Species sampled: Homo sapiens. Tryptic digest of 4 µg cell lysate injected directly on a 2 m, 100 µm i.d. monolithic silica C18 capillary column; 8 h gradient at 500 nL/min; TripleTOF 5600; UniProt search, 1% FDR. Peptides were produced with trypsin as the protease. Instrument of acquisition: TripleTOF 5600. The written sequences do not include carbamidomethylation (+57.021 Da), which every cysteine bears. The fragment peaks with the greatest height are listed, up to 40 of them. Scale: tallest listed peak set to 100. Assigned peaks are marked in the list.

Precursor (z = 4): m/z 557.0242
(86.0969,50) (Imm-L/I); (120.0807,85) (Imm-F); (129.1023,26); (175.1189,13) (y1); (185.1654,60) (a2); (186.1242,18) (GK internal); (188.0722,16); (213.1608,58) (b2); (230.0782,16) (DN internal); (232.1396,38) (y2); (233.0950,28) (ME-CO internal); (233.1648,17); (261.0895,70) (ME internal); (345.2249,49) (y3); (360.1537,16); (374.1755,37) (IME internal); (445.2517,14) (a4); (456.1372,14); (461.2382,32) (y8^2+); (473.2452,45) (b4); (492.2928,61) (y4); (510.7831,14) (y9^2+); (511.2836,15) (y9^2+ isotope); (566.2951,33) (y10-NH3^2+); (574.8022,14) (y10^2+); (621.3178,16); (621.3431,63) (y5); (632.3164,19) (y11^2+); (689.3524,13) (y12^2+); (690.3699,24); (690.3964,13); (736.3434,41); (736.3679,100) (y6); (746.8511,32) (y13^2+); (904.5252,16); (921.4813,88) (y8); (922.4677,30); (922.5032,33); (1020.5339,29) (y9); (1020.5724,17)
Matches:
- VIMELFDNDQVGKDEFLGR (99%)
Theoretical neutral mass: 2224.0834 Da
Error: -7.1 ppm
Share of listed intensity explained: 80%
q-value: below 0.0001
Protein: Myoferlin (MYOF, Q9NZM1)
Residues: 1211-1229
Precursor neutral mass: 2224.068 Da
Order not shown by the fragments: V1-I2, M3-E4, L5-F6, G12-K13